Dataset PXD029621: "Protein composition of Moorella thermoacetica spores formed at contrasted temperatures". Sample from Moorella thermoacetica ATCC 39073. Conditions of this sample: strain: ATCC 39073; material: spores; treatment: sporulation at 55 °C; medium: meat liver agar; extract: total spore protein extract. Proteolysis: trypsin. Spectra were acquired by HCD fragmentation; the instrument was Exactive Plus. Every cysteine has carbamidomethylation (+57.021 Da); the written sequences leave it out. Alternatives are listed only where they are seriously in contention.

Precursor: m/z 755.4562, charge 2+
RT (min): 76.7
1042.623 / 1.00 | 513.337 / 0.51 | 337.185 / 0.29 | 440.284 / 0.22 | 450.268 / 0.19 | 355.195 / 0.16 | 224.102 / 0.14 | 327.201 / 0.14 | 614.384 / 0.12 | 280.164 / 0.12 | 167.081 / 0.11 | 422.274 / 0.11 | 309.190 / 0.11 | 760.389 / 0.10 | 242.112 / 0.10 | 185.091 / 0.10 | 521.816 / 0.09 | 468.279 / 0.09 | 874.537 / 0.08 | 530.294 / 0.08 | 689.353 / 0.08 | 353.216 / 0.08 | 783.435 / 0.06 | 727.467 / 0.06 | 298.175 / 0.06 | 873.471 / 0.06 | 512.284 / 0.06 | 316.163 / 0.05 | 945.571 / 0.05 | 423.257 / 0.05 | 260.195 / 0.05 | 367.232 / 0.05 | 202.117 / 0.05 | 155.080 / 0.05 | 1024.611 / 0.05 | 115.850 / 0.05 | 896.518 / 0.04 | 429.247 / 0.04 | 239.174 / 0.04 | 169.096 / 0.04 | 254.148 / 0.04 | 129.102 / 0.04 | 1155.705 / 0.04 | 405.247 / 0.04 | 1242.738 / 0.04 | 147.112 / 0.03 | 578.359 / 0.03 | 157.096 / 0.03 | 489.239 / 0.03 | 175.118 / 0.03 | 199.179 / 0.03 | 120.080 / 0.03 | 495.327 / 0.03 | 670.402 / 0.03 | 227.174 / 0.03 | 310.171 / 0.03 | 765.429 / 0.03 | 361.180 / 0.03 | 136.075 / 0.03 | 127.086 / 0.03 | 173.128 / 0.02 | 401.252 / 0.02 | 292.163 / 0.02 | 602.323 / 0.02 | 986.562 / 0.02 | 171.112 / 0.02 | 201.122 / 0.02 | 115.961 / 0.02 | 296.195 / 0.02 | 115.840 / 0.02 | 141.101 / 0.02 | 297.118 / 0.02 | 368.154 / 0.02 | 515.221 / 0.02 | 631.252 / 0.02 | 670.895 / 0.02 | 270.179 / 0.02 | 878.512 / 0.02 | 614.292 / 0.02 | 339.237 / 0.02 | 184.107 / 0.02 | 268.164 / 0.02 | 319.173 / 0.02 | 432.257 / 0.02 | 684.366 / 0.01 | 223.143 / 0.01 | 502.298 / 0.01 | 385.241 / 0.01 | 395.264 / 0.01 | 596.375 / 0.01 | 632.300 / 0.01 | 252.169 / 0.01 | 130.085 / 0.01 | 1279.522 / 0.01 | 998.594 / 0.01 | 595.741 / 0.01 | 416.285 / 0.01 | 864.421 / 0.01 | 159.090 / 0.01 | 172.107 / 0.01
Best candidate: IGPSLPAFLTPGVLK
Reliability: 99%
Molecular formula: C73H120N16O18; Matched intensity: 76%; Bond coverage: 12 of 14; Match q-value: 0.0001
Peaks accounted for: y1 = 147.112; y2 = 260.195; y4 = 416.285; y5 = 513.337; y6 = 614.384; y7 = 727.467; y8 = 874.537; y9 = 945.571; y10 = 1042.623; y10++ = 521.816; y11 = 1155.705; y11++ = 578.359; y12 = 1242.738; y13++ = 670.402; b2 = 171.112; b3 = 268.164; b4 = 355.195; b5 = 468.279; b8 = 783.435; b9 = 896.518; y1-H2O = 129.102; y1-NH3 = 130.085; y6-H2O = 596.375; y10-H2O = 1024.611; b4-H2O = 337.185; b5-H2O = 450.268; b8-H2O = 765.429; b9-H2O = 878.512; a4 = 327.201; a5 = 440.284; internal GP-CO = 127.086; internal PA-CO = 141.101; internal GP = 155.080; internal GV = 157.096; internal PS-H2O = 167.081; internal PA = 169.096; internal SL-CO = 173.128; internal PS = 185.091; internal SL = 201.122; internal GPS-H2O = 224.102; internal GPS = 242.112; internal PGV = 254.148; internal GVL = 270.179; internal PSL-H2O = 280.164; internal PSL = 298.175; internal PAF = 316.163; internal PGVL = 367.232; internal LPAF = 429.247; internal PAFLT = 530.294; F immonium = 120.080
Apparently also in the isolation window: EGAGAFVCGEETALLASIQGER (3+), giving y1 = 175.118; y3 = 361.180; y4 = 489.239; y5 = 602.323; b7 = 632.300; y6 = 689.353; y7 = 760.389; y8 = 873.471; y9 = 986.562; b13 = 1279.522